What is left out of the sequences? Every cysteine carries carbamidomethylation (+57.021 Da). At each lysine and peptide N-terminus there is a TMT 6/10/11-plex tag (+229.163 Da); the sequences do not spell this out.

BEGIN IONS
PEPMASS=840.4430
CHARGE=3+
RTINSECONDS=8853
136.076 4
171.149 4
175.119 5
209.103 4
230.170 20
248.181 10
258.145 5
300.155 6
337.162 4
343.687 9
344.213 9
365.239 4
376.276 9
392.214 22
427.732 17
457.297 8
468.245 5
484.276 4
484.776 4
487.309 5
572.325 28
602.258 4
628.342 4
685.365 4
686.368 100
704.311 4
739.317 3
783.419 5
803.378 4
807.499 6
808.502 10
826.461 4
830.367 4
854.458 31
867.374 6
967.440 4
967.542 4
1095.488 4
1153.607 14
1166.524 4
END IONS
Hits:
1. NIDNPALADIYTEHAHQVVVA 0.90
Monoisotopic mass: 2518.3019 Da; Precursor error: +2.1 ppm; Matched intensity: 61%; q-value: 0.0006; Organism: Homo sapiens; Observed mass: 2518.307 Da; Residues the ladder does not order: A8-D9, I10-A21
Fragment ions:
136.076	imm. Y
209.103	internal-HA
230.170	cleaved tag
300.155	internal-LAD
337.162	internal-AHQ
344.213	b1
457.297	b2
468.245	internal-PALAD
572.325	b3
686.368	b4
783.419	b5
826.461	a6
854.458	b6
967.542	b7
1153.607	b9

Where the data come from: The sample is from Homo sapiens. Conditions of this sample: material: lung tissue; clinical group: never-smoker lung adenocarcinoma without EGFR or ALK alteration; extract: tryptic peptides, high-pH reversed-phase fraction, global proteome; fraction: 2. Enzyme: trypsin. The peptide ions were fragmented by HCD; the mass spectrometer was Q Exactive.